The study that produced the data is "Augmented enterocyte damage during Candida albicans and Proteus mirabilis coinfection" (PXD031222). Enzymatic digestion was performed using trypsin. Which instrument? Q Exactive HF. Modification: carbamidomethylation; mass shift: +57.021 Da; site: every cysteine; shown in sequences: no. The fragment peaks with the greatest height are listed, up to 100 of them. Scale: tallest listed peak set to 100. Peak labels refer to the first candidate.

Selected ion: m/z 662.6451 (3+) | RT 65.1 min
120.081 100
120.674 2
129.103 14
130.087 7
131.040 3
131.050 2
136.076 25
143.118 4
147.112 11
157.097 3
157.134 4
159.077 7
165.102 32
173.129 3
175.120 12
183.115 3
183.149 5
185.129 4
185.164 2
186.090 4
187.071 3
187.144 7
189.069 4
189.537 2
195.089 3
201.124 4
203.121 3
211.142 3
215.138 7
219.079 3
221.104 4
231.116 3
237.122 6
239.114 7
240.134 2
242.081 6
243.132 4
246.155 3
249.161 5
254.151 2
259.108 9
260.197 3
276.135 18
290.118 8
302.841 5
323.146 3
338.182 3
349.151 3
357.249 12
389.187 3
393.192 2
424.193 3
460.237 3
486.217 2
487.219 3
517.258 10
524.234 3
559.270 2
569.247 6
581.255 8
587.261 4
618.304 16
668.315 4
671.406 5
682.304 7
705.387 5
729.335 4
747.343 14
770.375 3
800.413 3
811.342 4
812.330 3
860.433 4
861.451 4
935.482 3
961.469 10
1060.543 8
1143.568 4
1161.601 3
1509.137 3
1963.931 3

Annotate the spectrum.
175.12 y1+ +R
246.16 y2+ +A
393.19 y3+ +M(ox)
524.23 y4+ +M
581.26 y5+ +G
682.30 y6+ +T
811.34 y7+ +E
276.14 b2+ +FQ
460.24 y4-CH4SO+
517.26 y5-CH4SO+
618.30 y6-CH4SO+
747.34 y7-CH4SO+
860.43 y8-CH4SO+
1060.54 y10-CH4SO+
1161.60 y11-CH4SO+
259.11 b2-NH3+
290.12 int. TGM
323.15 int. GQH
338.18 int. HTV
349.15 int. QYG
424.19 int. GQHT
120.08 immonium F
136.08 immonium Y

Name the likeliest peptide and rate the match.
* FQYGQHTVTLETGMM(ox)AR (confidence 90%)
* FQYGQHTVTLETGM(ox)MAR (confidence 5%)
Positional isomers that this scan does not fully resolve.

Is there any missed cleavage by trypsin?
No, none.